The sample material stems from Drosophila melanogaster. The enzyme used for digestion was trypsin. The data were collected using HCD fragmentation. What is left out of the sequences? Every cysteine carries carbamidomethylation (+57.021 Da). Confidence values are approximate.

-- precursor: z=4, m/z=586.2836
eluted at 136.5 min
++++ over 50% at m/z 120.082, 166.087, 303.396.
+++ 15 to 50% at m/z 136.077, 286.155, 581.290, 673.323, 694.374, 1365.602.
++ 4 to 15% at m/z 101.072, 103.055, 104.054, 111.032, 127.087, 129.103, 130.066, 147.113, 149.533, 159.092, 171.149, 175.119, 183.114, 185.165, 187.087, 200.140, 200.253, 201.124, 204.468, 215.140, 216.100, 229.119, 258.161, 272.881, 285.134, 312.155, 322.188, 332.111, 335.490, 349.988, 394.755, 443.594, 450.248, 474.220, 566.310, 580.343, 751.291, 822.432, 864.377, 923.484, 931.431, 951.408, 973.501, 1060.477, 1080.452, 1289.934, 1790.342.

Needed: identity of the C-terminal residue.
The residue is arginine (R).

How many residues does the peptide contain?
19 residues in total.

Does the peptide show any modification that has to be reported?
None to report.

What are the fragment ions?
- 101.07: Imm-Q
- 104.05: Imm-M
- 120.08: Imm-F
- 136.08: Imm-Y
- 175.12: y1+
- 322.19: y2+
- 332.11: internal SDE
- 450.25: y3+
- 566.31: b5+
- 581.29: y4+
- 694.37: y5+
- 822.43: y6+
- 923.48: y7+
- 931.43: b8+
- 1060.48: b9+

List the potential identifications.
IPHFAYSDEIDMTQLMQFR
ID confidence: firm

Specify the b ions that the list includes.
b5, b8 and b9.

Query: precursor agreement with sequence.
By calculation the m/z is 586.2791, which means an error of +7.7 ppm.

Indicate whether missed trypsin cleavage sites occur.
Zero missed sites.

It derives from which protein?
Dihydrolipoamide acetyltransferase component of pyruvate dehydrogenase complex (Dbct, Q9VXY3), residues 254 to 272.